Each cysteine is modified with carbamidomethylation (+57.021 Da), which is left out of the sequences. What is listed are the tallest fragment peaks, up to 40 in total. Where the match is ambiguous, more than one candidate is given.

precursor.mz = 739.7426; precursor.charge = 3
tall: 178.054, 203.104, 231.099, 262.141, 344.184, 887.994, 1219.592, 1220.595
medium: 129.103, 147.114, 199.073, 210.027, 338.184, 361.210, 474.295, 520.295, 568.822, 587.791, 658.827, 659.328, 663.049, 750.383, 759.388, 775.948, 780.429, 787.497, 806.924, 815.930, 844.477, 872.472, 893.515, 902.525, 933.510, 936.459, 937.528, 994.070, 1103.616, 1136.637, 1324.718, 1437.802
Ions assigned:
129.103 → y1-H2O
147.114 → y1
203.104 → a2
231.099 → b2
262.141 → y2
338.184 → int(SHL)
344.184 → b3
361.210 → y3
474.295 → y4
520.295 → y9(2+)
568.822 → y10(2+)
663.049 → y18(3+)
750.383 → b14-H2O(2+)
759.388 → b14(2+)
775.948 → y14(2+)
780.429 → b7
787.497 → y7
806.924 → b15-H2O(2+)
815.930 → b15(2+)
844.477 → y15(2+)
872.472 → b16(2+)
887.994 → y16(2+)
893.515 → b8
902.525 → y8
937.528 → y17(2+)
994.070 → y18(2+)
1136.637 → y10
1324.718 → y12
1437.802 → y13
Sequence: TEIVSHLITSPHDSIILVDK
Assignment confidence: high, 99%
Explained intensity: 73%; Cleavages seen: 17 of 19; Measured neutral mass: 2216.206 Da; Stretches of unproven order: T1-E2, T9-S10

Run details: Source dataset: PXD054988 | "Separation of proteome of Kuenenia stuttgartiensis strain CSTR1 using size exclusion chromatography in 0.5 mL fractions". Species of origin: Candidatus Kuenenia stuttgartensis. Recorded for this sample: run type: fraction series; strain: CSTR1; material: cell extract; extract: size exclusion fraction F3 (0.5 mL); fraction: F3. Cleaved with trypsin. For these measurements the instrument was Orbitrap Fusion and fragmentation was done by HCD.